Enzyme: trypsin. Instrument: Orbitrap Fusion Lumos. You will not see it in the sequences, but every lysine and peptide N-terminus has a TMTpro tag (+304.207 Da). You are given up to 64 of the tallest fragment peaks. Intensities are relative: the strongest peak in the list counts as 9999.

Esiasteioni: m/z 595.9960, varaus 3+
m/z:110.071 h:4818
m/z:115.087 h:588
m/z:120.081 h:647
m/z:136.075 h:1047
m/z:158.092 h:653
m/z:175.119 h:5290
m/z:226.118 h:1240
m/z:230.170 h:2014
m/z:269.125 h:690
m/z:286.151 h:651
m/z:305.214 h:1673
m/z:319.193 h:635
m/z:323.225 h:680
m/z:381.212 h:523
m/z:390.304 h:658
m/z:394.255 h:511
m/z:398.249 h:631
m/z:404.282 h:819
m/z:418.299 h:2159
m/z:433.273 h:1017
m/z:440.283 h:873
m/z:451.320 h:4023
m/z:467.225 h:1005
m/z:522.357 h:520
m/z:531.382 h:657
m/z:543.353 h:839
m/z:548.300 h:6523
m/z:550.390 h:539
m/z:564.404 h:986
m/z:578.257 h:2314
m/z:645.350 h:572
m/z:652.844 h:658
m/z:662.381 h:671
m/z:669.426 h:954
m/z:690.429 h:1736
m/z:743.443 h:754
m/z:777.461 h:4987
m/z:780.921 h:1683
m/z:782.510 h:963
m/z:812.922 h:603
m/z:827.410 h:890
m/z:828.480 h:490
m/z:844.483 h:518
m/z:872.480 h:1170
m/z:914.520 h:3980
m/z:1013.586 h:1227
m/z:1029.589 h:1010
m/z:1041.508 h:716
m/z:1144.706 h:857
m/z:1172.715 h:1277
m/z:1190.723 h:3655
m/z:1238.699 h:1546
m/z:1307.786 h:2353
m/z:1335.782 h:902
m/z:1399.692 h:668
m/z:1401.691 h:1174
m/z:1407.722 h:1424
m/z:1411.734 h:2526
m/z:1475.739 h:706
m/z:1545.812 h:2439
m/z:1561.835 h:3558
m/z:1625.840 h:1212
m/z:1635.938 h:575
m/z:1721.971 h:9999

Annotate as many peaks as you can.
175.119: y1 +R, 690.429: y6, 777.461: y7 +S, 914.520: y8 +H, 1013.586: y9 +V, 1238.699: y11 +PQ, 433.273: b1 +Q, 548.300: b2 +D, 645.350: b3 +P, 872.480: b5 +QV, 158.092: y1-NH3, 844.483: a5, 110.071: imm. H, 120.081: imm. F, 305.214: whole tag

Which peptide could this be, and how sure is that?
QDPQVHSFILAAR
Match probability: 90%

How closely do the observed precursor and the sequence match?
We calculate m/z 596.0025, so the error is -11.0 ppm.

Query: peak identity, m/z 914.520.
The annotation at m/z 914.520 is y8, which stands for the last 8 residues (HSFILAAR), charge 1+.

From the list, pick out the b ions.
b1, b2, b3 and b5.

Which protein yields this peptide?
Inactive rhomboid protein 1 (Rhbdf1, Q6PIX5), residues 482 to 494.